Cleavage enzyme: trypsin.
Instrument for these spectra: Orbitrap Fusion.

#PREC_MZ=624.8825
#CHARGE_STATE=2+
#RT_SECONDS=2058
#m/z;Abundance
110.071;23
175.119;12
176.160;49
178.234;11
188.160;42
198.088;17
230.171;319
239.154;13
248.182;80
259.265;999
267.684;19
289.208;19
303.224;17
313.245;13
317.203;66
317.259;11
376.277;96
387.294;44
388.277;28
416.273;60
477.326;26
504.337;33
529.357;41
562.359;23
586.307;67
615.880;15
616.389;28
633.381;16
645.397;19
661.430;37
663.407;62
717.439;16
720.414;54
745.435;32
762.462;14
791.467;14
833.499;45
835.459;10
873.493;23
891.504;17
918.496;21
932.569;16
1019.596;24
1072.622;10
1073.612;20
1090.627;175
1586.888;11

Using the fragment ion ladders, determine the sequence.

From precursor m/z 624.8825 and charge 2+, the neutral mass comes to 1247.750 Da.

y series, read from the C-terminus, starting from water plus a proton (19.018):
y1 376.277: +357.259 = K(+229.16)
y2 504.337: +128.060 = Q
y3 633.381: +129.044 = E
y4 720.414: +87.033 = S
y5 833.499: +113.085 = L/I
y6 932.569: +99.070 = V
Intact peptide (MH+) less the final y ion: 316.19 = S with the terminal +229.16

b fragments, read from the N-terminus, starting with one proton (1.007):
b1 317.203: +316.196 = S with the terminal +229.16
b2 416.273: +99.070 = V
b3 529.357: +113.084 = L/I
b4 616.389: +87.032 = S
b5 745.435: +129.046 = E
b6 873.493: +128.058 = Q
What is left from the last b ion to MH+ less water: 357.25 = K(+229.16)

The matching peptide is [TMT6plex]-SVLSEQK[TMT6plex]; 1247.749 Da is its calculated mass. The ladders do not distinguish L from I.

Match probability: 99%
Ion assignments:
* 230.171 = whole tag
* 289.208 = a1
* 317.203 = b1
* 376.277 = y1
* 388.277 = a2
* 416.273 = b2
* 504.337 = y2
* 529.357 = b3
* 615.880 = prec-H2O²⁺
* 616.389 = b4
* 633.381 = y3
* 717.439 = a5
* 720.414 = y4
* 745.435 = b5
* 833.499 = y5
* 873.493 = b6
* 932.569 = y6